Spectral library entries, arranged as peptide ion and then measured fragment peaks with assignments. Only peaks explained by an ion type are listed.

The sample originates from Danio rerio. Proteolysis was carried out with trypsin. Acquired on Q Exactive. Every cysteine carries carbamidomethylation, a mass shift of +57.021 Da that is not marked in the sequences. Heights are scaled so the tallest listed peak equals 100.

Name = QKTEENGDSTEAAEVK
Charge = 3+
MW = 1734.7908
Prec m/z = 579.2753
Ion m/z | Relative | Annotation
120.081 | 83 | b2-H2O++
129.102 | 100 | y1-H2O
130.086 | 39 | y1-NH3
147.113 | 83 | y1
239.150 | 15 | b2-H2O
240.133 | 32 | b2-NH3
246.181 | 44 | y2
257.160 | 100 | b2
272.123 | 18 | int EAA
401.164 | 12 | int EAAE
446.261 | 10 | y4
466.227 | 68 | y9-H2O++
517.299 | 56 | y5
646.340 | 39 | y6
747.388 | 11 | y7
834.421 | 34 | y8
Confidence: strong, 90%

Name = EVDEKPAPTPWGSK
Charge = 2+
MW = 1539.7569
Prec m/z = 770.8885
Ion m/z | Relative | Annotation
129.102 | 100 | y1-H2O
130.086 | 7 | y1-NH3
147.112 | 13 | y1
159.091 | 5 | immonium W
201.123 | 40 | a2
211.107 | 13 | b2-H2O
229.118 | 32 | b2
234.144 | 7 | y2
291.165 | 14 | y3
326.134 | 20 | b3-H2O
344.145 | 9 | b3
367.198 | 8 | int PAPT
473.190 | 5 | b4
574.298 | 39 | y5
754.380 | 6 | y7-H2O
843.439 | 9 | y8
940.486 | 67 | y9
1068.571 | 8 | y10
Confidence: very strong, 99%

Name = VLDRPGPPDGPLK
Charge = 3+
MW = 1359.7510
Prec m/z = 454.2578
Ion m/z | Relative | Annotation
129.102 | 100 | y1-H2O
130.086 | 50 | y1-NH3
147.113 | 68 | y1
185.164 | 48 | a2
260.197 | 12 | y2
357.249 | 12 | y3
414.271 | 49 | y4
517.294 | 13 | y10++
574.807 | 29 | y11++
626.349 | 14 | y6
631.350 | 28 | y12++
638.358 | 20 | b6
877.477 | 16 | y9
Confidence: very strong, 99%